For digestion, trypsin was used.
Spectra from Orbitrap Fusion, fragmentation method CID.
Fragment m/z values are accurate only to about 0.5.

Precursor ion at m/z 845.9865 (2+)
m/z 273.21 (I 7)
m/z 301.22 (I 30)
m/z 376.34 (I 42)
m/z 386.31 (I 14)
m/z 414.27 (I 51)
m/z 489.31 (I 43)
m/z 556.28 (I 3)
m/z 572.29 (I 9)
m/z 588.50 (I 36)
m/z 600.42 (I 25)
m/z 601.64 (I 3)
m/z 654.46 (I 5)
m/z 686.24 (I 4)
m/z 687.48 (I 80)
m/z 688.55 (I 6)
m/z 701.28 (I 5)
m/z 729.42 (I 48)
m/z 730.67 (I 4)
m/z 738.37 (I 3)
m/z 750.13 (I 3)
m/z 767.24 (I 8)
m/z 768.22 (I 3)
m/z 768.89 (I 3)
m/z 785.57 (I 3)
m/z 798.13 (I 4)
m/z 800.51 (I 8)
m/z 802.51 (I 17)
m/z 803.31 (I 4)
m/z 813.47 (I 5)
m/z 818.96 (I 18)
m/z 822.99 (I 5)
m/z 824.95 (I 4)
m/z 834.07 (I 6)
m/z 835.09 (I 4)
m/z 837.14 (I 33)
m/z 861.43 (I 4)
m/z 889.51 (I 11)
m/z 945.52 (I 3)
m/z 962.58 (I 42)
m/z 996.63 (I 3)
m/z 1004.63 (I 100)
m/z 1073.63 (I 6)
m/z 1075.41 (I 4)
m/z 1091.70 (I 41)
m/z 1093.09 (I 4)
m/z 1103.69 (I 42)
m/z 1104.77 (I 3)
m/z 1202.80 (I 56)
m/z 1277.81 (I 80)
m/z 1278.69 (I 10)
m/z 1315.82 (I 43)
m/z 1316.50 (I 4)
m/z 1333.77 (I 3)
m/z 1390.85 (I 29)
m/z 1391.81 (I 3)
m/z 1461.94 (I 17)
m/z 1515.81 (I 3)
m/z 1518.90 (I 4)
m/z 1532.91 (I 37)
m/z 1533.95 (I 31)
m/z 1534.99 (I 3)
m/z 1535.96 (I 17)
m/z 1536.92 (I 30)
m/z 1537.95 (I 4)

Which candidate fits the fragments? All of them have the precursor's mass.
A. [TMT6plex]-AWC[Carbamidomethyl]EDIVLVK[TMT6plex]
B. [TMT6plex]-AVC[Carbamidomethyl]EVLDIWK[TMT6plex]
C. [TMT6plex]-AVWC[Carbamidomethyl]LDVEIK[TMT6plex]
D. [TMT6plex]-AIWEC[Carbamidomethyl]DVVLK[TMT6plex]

D
Totals of matched b and y ions: 9 for A, 4 for B, 8 for C and 18 for D.

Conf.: 0.99
Explained peaks:
376.34,y1
489.31,y2
588.50,y3
687.48,y4
802.51,y5
962.58,y6
1091.70,y7
1277.81,y8
1390.85,y9
301.22,b1
414.27,b2
600.42,b3
729.42,b4
889.51,b5
1004.63,b6
1103.69,b7
1202.80,b8
1315.82,b9
785.57,y5-NH3
945.52,y6-NH3
1073.63,y7-H2O
273.21,a1
386.31,a2
572.29,a3
861.43,a5
837.14,prec-H2O^2
688.55,y4 isotope
1104.77,b7 isotope
1278.69,y8 isotope
1391.81,y9 isotope